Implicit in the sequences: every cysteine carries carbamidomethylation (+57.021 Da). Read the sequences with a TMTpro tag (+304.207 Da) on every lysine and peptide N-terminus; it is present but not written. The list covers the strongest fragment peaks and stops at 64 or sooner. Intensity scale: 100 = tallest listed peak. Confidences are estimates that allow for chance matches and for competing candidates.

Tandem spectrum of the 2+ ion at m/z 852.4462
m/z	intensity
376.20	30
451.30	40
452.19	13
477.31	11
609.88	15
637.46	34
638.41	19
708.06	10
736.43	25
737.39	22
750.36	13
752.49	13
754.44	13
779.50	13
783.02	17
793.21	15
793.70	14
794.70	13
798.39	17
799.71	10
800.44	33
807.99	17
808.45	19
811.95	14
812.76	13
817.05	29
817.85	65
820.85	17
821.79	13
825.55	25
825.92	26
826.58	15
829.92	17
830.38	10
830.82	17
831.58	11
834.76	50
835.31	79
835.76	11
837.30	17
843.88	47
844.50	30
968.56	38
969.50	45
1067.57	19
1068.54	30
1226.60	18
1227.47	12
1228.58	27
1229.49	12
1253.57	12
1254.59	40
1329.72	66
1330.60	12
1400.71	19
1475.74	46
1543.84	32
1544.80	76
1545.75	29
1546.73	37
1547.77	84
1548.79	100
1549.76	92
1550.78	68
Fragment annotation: 376.20 is b(1) | 451.30 is y(1) | 452.19 is y(1) M+1 | 477.31 is b(2) | 637.46 is y(2) or b(3) | 736.43 is b(4) | 793.70 is b(5) | 843.88 is parent-H2O++ | 968.56 is y(5) | 1067.57 is y(6) or b(7) | 1253.57 is b(8)
Putative IDs:
- ATCVGCNWK (strong)
PTMs: only the fixed ones
Formula: C61[13C]14H120N16[15N]4O20S2
Calculated monoisotopic mass: 1702.8780 Da
Share of listed intensity explained: 15%
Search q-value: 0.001
Protein match: Putative secreted protein (KY5_3505, A0A291QAL8)
Taxon: Streptomyces formicae
Measured neutral mass: 1702.878 Da

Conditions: Source organism: Streptomyces formicae. The sample: material: whole-cell biomass; medium: SFM agar; time: 5 days growth. Proteins were subjected to digestion with trypsin. The peptide ions were fragmented by CID; the mass spectrometer was Orbitrap Eclipse. Fragments were measured at unit resolution, so match them within 0.5 m/z.